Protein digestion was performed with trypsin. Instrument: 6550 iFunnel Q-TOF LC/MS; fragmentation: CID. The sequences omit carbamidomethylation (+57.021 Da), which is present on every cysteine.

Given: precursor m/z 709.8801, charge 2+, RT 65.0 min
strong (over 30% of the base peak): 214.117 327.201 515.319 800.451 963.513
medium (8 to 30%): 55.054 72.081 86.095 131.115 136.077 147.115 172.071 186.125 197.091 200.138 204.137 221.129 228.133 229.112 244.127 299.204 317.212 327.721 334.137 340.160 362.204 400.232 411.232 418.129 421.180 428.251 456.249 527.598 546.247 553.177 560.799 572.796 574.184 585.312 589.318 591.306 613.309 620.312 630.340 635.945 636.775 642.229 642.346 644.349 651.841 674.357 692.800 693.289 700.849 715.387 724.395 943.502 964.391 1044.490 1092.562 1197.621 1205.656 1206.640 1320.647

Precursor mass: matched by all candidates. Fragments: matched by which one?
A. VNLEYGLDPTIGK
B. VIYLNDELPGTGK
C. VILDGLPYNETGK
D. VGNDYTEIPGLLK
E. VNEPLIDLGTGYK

A, that is, VNLEYGLDPTIGK. Counting the matched b and y ions gives 12 for A, 3 for B, 2 for C, 1 for D and 3 for E.

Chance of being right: 99%
Assignments:
72.081: immonium V
86.095: immonium L/I
136.077: immonium Y
147.115: y(1)
186.125: a(2)
197.091: b(2)-NH3
200.138: int. NL-CO
204.137: y(2)
214.117: b(2)
228.133: int. NL
299.204: a(3)
317.212: y(3)
327.201: b(3)
428.251: a(4)
456.249: b(4)
515.319: y(5)
613.309: y(6)-NH3
630.340: y(6)
651.841: y(12)-NH3++
800.451: y(8)
963.513: y(9)
1092.562: y(10)
1197.621: b(11)-H2O
1205.656: y(11)